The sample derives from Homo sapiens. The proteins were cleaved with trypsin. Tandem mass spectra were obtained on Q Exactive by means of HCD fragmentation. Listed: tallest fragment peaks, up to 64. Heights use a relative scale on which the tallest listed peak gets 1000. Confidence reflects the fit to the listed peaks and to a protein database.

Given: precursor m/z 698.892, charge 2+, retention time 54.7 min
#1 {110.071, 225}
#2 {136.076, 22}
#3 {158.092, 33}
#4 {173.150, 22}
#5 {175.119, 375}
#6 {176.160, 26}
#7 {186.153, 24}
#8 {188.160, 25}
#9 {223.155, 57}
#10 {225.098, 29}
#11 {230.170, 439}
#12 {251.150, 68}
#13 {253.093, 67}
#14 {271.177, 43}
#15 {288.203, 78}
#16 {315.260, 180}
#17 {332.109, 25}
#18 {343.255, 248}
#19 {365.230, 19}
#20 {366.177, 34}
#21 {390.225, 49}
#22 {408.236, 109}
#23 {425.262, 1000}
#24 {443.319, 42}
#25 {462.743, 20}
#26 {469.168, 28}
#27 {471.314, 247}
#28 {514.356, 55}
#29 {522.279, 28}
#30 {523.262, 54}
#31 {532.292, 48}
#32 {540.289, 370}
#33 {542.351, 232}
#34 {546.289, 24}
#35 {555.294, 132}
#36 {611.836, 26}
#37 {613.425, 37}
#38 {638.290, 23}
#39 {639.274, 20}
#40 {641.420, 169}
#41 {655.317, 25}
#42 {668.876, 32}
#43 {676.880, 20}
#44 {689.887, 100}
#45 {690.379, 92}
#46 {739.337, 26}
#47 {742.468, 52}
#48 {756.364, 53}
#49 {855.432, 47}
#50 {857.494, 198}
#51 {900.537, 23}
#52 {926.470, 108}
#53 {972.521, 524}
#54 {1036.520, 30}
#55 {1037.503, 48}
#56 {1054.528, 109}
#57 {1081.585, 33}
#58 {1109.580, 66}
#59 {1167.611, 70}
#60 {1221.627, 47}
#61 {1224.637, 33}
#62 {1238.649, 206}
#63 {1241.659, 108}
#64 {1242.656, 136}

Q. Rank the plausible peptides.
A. [+229.1629]-LQAVTDDHIR (confidence 0.99)

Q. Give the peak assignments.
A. 110.071: H immonium | 158.092: y1-NH3 | 175.119: y1 | 223.155: HI-CO internal | 225.098: DH-CO internal | 230.170: intact tag | 251.150: HI internal | 253.093: DH internal | 271.177: y2-NH3 | 288.203: y2 | 315.260: a1 | 332.109: TDD internal | 343.255: b1 | 366.177: DHI internal | 408.236: y3-NH3 | 425.262: y3 | 443.319: a2 | 469.168: TDDH internal | 471.314: b2 | 514.356: a3 | 522.279: y4-H2O | 523.262: y4-NH3 | 540.289: y4 | 542.351: b3 | 546.289: b8-H2O(2+) | 555.294: b8(2+) | 611.836: b9(2+) | 613.425: a4 | 638.290: y5-NH3 | 641.420: b4 | 655.317: y5 | 689.887: p-H2O(2+) | 690.379: p-NH3(2+) | 739.337: y6-NH3 | 742.468: b5 | 756.364: y6 | 855.432: y7 | 857.494: b6 | 926.470: y8 | 972.521: b7 | 1036.520: y9-H2O | 1037.503: y9-NH3 | 1054.528: y9 | 1081.585: a8 | 1109.580: b8

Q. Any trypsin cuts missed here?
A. No site was missed.

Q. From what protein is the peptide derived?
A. Flavin reductase (NADPH) (BLVRB, P30043), residues 125 to 134.

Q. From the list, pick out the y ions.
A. y1, y2, y3, y4, y5, y6, y7, y8 and y9.